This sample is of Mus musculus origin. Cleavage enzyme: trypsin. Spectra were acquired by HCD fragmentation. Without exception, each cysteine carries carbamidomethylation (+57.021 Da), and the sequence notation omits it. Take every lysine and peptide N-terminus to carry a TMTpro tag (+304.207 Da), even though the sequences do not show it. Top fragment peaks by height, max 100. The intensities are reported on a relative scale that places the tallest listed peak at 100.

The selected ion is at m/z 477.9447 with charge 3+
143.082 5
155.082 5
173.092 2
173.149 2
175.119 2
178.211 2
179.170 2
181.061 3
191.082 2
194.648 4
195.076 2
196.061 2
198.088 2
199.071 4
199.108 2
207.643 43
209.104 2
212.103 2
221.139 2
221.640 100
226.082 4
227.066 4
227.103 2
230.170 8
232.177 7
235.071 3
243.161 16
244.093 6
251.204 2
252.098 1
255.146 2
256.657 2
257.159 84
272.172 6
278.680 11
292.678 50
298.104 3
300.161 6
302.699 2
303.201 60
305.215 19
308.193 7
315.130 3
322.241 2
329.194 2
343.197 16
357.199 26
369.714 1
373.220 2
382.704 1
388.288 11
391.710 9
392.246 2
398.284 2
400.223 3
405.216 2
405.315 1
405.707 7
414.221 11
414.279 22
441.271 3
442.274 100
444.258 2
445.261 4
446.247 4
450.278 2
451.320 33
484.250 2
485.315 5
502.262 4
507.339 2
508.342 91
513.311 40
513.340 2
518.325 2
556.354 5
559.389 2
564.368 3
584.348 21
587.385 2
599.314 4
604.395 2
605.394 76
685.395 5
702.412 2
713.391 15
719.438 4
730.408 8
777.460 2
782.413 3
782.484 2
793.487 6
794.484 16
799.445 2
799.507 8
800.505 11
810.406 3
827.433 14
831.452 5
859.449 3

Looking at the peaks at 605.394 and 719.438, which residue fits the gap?
Observed 114.044, residue mass 114.043, matched to asparagine (N).

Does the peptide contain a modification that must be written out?
Modifications to report: none.

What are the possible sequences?
1. HAAENPGK (confidence 0.99)

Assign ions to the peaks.
442.27 -> b1; 221.64 -> b1 2+; 508.34 -> y2; 257.16 -> b2 2+; 605.39 -> y3; 303.20 -> y3 2+; 292.68 -> b3 2+; 513.31 -> b2; 451.32 -> y1; 357.20 -> b4 2+; 414.28 -> a1; 584.35 -> b3; 305.22 -> tag ion; 713.39 -> b4; 827.43 -> b5; 414.22 -> b5 2+; 405.71 -> b5-NH3 2+; 244.09 -> int(EN); 831.45 -> y5-NH3; 143.08 -> int(AA); 685.40 -> a4; 556.35 -> a3; 485.32 -> a2; 155.08 -> int(PG); 226.08 -> int(EN-H2O); 719.44 -> y4; 315.13 -> int(AEN); 810.41 -> b5-NH3; 587.39 -> y3-H2O; 702.41 -> y4-NH3; 405.22 -> b5-H2O 2+; 212.10 -> int(NP)

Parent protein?
Heterogeneous nuclear ribonucleoprotein U (Hnrnpu, Q8VEK3), residues 493 to 500.